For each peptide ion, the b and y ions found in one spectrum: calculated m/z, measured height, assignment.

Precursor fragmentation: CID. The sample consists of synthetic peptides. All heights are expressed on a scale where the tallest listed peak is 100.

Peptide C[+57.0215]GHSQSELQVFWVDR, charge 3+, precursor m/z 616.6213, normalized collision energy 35
{175.119, 1%} y1; {285.608, 1%} b5^2; {288.150, 1%} y4^2; {290.146, 8%} y2; {329.124, 2%} b6^2; {355.118, 2%} b3;
{361.685, 11%} y5^2; {389.214, 21%} y3; {393.645, 3%} b7^2; {411.219, 6%} y6^2; {442.150, 4%} b4; {450.187, 18%} b8^2;
{475.248, 11%} y7^2; {514.217, 92%} b9^2; {531.790, 24%} y8^2; {563.751, 100%} b10^2; {570.209, 6%} b5; {575.294, 56%} y4;
{596.311, 3%} y9^2; {637.285, 33%} b11^2; {639.828, 1%} y10^2; {657.241, 3%} b6; {703.857, 3%} y11^2; {722.362, 97%} y5;
{730.325, 34%} b12^2; {747.373, 1%} y12^2; {779.859, 21%} b13^2; {786.284, 12%} b7; {815.902, 2%} y13^2; {821.430, 33%} y6;
{837.372, 12%} b14^2; {844.413, 2%} y14^2; {899.368, 8%} b8; {949.489, 13%} y7; {1027.426, 9%} b9; {1062.573, 3%} y8;
{1126.495, 6%} b10; {1273.563, 1%} b11

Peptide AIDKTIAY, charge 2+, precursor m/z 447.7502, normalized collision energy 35
{182.081, 37%} y1; {185.128, 25%} b2; {253.118, 17%} y2; {300.155, 3%} b3; {357.213, 4%} b7^2; {366.202, 3%} y3;
{412.232, 3%} y7^2; {428.250, 2%} b4; {467.250, 1%} y4; {529.298, 3%} b5; {595.345, 5%} y5; {642.382, 18%} b6;
{710.372, 100%} y6; {713.419, 65%} b7

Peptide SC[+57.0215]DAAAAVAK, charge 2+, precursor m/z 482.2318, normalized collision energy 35
{147.113, 2%} y1; {218.150, 5%} y2; {248.070, 26%} b2; {317.218, 4%} y3; {358.701, 1%} y8^2; {363.097, 13%} b3;
{388.255, 7%} y4; {434.134, 11%} b4; {438.716, 11%} y9^2; {459.293, 16%} y5; {505.171, 4%} b5; {530.330, 21%} y6;
{576.208, 4%} b6; {601.367, 23%} y7; {647.245, 4%} b7; {716.394, 100%} y8; {746.314, 7%} b8; {817.351, 7%} b9